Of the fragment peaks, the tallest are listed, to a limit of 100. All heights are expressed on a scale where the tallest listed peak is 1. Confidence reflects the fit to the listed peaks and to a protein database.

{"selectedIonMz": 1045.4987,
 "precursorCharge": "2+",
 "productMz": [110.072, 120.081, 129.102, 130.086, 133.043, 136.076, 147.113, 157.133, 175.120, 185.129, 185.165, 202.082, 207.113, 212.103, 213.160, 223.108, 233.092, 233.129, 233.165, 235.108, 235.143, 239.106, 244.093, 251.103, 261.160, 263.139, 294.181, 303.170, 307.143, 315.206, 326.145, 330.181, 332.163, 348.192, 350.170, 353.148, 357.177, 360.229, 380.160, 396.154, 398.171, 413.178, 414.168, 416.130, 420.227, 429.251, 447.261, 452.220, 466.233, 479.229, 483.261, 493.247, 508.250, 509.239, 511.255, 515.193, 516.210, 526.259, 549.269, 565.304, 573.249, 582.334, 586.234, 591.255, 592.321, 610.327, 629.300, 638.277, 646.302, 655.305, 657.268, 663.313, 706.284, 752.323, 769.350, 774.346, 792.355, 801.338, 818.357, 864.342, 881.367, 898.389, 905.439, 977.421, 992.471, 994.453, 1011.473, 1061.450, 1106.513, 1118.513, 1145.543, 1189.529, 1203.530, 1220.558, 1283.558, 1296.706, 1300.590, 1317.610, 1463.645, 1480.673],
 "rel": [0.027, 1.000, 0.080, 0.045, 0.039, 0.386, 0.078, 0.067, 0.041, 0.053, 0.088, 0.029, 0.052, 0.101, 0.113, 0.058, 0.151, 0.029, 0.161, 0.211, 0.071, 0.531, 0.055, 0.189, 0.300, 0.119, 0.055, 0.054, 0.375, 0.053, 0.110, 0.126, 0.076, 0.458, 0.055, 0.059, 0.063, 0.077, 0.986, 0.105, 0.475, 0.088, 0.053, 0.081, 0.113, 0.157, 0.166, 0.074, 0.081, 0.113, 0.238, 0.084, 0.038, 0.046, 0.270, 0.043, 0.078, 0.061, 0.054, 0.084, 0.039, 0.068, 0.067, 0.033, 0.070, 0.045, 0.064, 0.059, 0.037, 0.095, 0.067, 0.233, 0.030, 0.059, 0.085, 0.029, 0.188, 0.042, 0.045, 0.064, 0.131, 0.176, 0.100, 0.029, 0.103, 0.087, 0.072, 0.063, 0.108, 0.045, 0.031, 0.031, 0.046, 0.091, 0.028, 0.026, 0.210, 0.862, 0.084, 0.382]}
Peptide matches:
- YSFLVYPNNSLENEIC[+57.0215]K: 0.99
Modifications: carbamidomethylation on C16; Share of listed intensity explained: 73%
Ion assignments:
120.081  imm(F)
129.102  y1-H2O
130.086  y1-NH3
133.043  imm(C(cam))
136.076  imm(Y)
147.113  y1
185.165  int(LV-CO)
202.082  int(NS)
207.113  int(SF-CO)
212.103  int(PN)
213.160  int(LV)
223.108  a2
233.092  b2-H2O
233.165  int(FL-CO)
235.108  int(SF)
235.143  int(VY-CO)
244.093  int(EN)
251.103  b2
261.160  int(FL)
263.139  int(VY)
307.143  y2
326.145  int(PNN)
330.181  int(SFL-H2O)
348.192  int(SFL)
357.177  int(LEN)
360.229  int(FLV)
380.160  b3-H2O
398.171  b3
413.178  int(PNNS)
420.227  y3
447.261  int(SFLV)
483.261  a4
493.247  b4-H2O
511.255  b4
526.259  int(PNNSL)
549.269  y4
610.327  b5
655.305  int(PNNSLE)
663.313  y5
774.346  y6-H2O
792.355  y6
905.439  y7
992.471  y8
1106.513  y9
1203.530  y10-NH3
1220.558  y10
1300.590  y11-NH3
1317.610  y11
1463.645  y12-NH3
1480.673  y12

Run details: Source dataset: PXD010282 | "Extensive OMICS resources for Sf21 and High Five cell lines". Species listed for the study: Spodoptera frugiperda and Trichoplusia ni. Sample details: strain: Sf21; material: cells; extract: tryptic peptides, high pH reversed-phase prefractionated; method: MaxQuant Andromeda peak list, HCD FTMS. The proteins were cleaved with trypsin. The software merged each recognised isotope cluster into one peak at charge 1.